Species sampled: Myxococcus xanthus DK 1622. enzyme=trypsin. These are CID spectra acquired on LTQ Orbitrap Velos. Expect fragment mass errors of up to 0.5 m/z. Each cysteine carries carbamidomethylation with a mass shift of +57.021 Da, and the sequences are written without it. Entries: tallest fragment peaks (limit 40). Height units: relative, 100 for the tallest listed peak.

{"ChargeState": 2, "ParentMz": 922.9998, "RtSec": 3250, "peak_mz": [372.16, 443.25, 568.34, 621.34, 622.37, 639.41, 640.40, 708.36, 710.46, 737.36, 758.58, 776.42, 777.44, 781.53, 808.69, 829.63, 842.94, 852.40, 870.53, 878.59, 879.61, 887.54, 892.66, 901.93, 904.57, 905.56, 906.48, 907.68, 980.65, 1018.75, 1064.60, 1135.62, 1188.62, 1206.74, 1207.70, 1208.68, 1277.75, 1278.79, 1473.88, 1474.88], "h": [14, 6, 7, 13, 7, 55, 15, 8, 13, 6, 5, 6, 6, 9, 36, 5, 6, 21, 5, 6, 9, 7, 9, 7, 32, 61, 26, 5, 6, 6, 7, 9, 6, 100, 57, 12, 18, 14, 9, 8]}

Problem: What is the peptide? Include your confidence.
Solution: AASPIQAPEGAAAAPVAPAGK, 99%

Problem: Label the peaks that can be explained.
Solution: y4 = 372.16, y5 = 443.25, b6 = 568.34, b7-H2O or y7-H2O = 621.34, y7 or b7 = 639.41, a8 = 708.36, y8 = 710.46, y9 = 781.53, y18^2 = 808.69, y19-H2O^2 = 842.94, y19^2 or y10 = 852.40, y20-H2O^2 = 878.59, y20^2 = 887.54, b10-H2O = 904.57, b10-NH3 or y11-H2O = 905.56, y12 = 980.65, b12 = 1064.60, b13 = 1135.62, y14 = 1206.74, y14 13C = 1207.70, y15 = 1277.75, y15 13C = 1278.79, b17 = 1473.88, b17 13C = 1474.88

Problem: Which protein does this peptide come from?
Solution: Lipoprotein (MXAN_5315, Q1D1K7), residues 72 to 92.

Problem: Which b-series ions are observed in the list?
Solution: b6, b12, b13 and b17.